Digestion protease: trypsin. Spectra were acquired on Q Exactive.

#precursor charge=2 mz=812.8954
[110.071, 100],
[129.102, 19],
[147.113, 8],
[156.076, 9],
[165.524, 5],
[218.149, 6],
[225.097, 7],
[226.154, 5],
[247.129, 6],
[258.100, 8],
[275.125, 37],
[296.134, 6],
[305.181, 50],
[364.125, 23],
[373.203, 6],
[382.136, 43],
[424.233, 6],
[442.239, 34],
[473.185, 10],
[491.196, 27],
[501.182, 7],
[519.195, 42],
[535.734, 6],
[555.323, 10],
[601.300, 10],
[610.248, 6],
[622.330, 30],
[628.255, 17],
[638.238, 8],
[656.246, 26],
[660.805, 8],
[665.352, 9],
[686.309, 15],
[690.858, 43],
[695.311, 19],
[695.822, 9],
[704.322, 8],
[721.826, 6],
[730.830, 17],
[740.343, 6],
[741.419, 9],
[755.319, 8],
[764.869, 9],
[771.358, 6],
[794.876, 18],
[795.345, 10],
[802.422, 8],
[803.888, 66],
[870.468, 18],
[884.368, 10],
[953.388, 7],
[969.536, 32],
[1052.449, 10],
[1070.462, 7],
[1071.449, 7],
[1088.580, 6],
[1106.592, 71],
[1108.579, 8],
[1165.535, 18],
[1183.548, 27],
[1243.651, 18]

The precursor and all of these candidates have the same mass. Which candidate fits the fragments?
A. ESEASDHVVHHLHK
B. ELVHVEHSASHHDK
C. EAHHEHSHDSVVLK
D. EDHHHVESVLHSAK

Best fit: D
The number of matched b and y ions is 1 for A, 1 for B, 1 for C and 22 for D.

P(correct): 99%
Annotated peaks: 110.07 -> immonium H, 129.10 -> y1-H2O, 147.11 -> y1, 218.15 -> y2, 225.10 -> internal-HS, 247.13 -> internal-HH-CO, 275.13 -> internal-HH, 296.13 -> internal-HSA, 305.18 -> y3, 364.13 -> b3-H2O, 382.14 -> b3, 424.23 -> y4-H2O, 442.24 -> y4, 491.20 -> a4, 501.18 -> b4-H2O, 519.20 -> b4, 535.73 -> b9^2, 555.32 -> y5, 622.33 -> y11^2, 628.26 -> a5, 638.24 -> b5-H2O, 656.25 -> b5, 660.81 -> b11^2, 690.86 -> y12^2, 695.31 -> b12-H2O^2, 704.32 -> b12^2, 730.83 -> b13-H2O^2, 741.42 -> y7, 755.32 -> b6, 803.89 -> prec-H2O^2, 870.47 -> y8, 884.37 -> b7, 953.39 -> b8-H2O, 969.54 -> y9, 1052.45 -> b9-H2O, 1070.46 -> b9, 1088.58 -> y10-H2O, 1106.59 -> y10, 1165.54 -> b10-H2O, 1183.55 -> b10, 1243.65 -> y11